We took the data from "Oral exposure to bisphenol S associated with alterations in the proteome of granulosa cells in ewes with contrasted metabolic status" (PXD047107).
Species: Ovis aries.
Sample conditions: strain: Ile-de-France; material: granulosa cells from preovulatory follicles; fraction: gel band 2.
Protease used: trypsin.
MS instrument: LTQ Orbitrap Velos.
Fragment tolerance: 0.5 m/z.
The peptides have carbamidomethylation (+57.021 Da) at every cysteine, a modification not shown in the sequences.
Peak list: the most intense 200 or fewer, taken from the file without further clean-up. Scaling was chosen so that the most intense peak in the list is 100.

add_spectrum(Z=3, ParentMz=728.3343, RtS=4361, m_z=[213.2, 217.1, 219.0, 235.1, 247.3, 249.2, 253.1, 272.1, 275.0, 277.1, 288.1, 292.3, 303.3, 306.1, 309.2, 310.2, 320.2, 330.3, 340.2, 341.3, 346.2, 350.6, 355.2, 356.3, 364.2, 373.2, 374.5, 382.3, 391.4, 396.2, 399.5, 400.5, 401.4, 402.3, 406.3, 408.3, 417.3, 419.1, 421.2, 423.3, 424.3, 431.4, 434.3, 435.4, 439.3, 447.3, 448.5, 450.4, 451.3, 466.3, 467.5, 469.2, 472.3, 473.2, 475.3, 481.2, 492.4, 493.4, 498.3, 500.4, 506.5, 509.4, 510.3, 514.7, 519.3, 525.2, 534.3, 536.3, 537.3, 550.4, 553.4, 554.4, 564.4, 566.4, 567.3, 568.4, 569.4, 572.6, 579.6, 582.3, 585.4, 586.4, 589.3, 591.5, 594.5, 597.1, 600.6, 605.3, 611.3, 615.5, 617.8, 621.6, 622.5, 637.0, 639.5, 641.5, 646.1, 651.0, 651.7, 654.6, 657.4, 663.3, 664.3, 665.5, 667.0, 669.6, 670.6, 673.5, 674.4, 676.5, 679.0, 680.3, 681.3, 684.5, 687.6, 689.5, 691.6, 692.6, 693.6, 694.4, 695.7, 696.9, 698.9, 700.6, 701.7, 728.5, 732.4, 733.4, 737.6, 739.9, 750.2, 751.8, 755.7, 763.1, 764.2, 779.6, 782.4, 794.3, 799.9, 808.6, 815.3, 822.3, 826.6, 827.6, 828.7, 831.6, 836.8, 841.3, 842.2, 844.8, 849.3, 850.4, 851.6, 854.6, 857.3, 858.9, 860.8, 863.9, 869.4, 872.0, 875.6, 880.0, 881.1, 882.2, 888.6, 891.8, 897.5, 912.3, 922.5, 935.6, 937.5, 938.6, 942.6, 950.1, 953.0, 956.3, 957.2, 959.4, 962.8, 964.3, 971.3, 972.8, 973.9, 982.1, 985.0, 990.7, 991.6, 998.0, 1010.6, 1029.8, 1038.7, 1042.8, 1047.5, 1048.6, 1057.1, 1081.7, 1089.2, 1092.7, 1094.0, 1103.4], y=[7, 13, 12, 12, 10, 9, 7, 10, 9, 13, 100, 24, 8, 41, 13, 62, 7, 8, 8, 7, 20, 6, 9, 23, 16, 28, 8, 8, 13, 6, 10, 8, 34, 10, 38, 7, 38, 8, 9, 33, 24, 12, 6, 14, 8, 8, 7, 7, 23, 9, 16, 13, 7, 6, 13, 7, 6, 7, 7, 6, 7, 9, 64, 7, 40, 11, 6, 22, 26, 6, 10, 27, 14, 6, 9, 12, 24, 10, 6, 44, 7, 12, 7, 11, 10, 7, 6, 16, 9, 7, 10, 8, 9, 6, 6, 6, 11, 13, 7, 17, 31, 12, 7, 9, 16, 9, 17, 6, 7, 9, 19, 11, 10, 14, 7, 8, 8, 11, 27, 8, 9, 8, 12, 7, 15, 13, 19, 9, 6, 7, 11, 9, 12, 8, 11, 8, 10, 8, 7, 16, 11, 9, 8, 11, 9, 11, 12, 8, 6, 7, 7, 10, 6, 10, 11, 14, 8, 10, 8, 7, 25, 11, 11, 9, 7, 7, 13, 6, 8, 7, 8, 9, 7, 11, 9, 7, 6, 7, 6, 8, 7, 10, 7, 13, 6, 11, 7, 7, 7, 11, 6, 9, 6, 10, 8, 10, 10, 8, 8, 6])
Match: VDDHTLTSSNTDFAFSLYK plus a sodium ion in place of a proton (+21.982 Da), site not determined (prob. 0.90)
Observed mass: 2181.981 Da
Peak assignments: 292.3: y2-H2O; 310.2: y2; 330.3: b3; 406.3: y3-NH3; 423.3: y3; 510.3: y4; 568.4: b5; 586.4: b11²⁺; 657.4: y5; 782.4: b7; 808.6: y14²⁺; 869.4: b8; 875.6: y7; 881.1: b16²⁺; 985.0: y17²⁺